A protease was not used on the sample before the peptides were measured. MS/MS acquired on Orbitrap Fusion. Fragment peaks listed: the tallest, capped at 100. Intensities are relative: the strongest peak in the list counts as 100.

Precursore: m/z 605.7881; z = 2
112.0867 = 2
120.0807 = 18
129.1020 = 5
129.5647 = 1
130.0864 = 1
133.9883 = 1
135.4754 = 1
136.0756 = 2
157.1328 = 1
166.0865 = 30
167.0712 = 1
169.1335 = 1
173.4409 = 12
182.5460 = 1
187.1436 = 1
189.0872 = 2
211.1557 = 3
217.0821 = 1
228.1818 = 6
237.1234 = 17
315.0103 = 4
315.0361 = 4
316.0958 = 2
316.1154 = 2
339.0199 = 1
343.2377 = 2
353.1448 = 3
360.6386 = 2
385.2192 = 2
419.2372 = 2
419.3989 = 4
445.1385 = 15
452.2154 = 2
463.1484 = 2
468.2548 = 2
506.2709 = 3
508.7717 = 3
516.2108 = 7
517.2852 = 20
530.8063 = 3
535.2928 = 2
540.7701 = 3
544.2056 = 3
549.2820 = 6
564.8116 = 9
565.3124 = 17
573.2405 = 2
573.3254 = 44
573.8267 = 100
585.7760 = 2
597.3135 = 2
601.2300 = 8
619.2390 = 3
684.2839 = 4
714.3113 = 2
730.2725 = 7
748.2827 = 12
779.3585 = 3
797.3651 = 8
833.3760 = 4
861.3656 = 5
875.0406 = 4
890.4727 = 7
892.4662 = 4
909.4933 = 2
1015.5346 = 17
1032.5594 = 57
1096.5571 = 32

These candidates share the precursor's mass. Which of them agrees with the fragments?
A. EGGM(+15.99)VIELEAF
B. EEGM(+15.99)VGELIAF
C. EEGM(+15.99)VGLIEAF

Option B. Looking at matched b and y ions, we get 2 for A, 7 for B and 5 for C.

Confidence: 0.99
Assigned peaks: 166.09 -> y1, 120.08 -> imm. F, 237.12 -> y2, 445.14 -> b4-H2O, 748.28 -> b7, 797.37 -> b8-CH4SO, 601.23 -> b6-H2O, 730.27 -> b7-H2O, 861.37 -> b8, 833.38 -> a8, 684.28 -> b7-CH4SO, 544.21 -> b5-H2O, 619.24 -> b6, 463.15 -> b4, 316.12 -> b3